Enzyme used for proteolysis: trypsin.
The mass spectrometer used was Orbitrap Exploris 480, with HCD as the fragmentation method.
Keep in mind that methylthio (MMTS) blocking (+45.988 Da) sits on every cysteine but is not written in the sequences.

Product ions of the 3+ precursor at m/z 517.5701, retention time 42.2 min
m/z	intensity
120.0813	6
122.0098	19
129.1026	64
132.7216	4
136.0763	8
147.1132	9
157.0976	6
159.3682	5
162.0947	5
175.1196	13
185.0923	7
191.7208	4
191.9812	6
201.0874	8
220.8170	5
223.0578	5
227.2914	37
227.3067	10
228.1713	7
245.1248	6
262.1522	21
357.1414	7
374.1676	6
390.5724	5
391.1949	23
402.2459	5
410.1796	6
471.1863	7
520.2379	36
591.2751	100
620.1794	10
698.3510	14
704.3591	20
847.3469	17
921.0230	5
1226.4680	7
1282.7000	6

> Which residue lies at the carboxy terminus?
Arginine (R)

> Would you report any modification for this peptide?
No reportable modification.

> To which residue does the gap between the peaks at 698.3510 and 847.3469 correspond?
The residue matching the gap of 148.9959 is cysteine (C) with methylthio (MMTS) blocking, residue mass 148.9969.

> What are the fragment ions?
m/z 175.12: y1 +R
m/z 262.15: y2 +S
m/z 391.19: y3 +E
m/z 520.24: y4 +E
m/z 591.28: y5 +A
m/z 704.36: y6 +L
m/z 228.17: b2 +VK
m/z 698.35: b7
m/z 847.35: b8 +C
m/z 245.12: y2-NH3
m/z 374.17: y3-NH3
m/z 157.10: internal-PS-CO
m/z 185.09: internal-PS
m/z 201.09: internal-AE
m/z 357.14: internal-PSGD
m/z 471.19: internal-PSGDN
m/z 620.18: internal-PSGDNC

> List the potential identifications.
VKPSGDNCLAEESR (prob. 0.98)

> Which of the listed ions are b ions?
b2, b7 and b8.

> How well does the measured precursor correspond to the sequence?
Calculated m/z 517.5694 implies an error of +1.3 ppm.

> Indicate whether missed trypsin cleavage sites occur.
Missed sites: 0.